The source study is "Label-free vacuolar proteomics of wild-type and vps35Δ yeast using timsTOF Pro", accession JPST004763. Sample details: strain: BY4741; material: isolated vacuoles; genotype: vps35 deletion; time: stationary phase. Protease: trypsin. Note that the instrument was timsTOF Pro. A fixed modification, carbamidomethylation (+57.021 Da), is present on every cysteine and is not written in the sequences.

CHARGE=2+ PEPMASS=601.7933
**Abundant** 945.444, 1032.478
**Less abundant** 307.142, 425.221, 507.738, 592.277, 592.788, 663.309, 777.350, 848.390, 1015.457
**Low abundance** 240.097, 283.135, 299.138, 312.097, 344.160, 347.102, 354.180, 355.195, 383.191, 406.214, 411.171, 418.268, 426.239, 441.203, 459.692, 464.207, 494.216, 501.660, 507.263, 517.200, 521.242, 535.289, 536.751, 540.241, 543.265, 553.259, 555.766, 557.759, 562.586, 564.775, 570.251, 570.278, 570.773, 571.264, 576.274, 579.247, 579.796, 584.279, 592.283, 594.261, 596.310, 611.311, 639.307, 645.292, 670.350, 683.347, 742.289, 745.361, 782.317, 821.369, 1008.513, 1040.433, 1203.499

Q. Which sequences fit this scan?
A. GLSPANAADVCK
Probability: 0.99

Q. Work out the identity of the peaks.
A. y9 945.444, y10 1032.478, y7 777.350, y8 848.390, y5 592.277, y10-NH3 1015.457, y6 663.309, y2 307.142, precursor-H2O++ 592.788, y10-H2O++ 507.738, y4 521.242, b7 611.311, internal PANAAD 540.241, y3 406.214, b5 426.239, b4 355.195, y11-NH3++ 564.775, y6-H2O 645.292

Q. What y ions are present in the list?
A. y2, y3, y4, y5, y6, y7, y8, y9 and y10.

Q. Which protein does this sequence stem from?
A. Vacuolar protein sorting/targeting protein VPS10 (PEP1, P32319), residues 1330 to 1341.

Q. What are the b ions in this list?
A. b4, b5 and b7.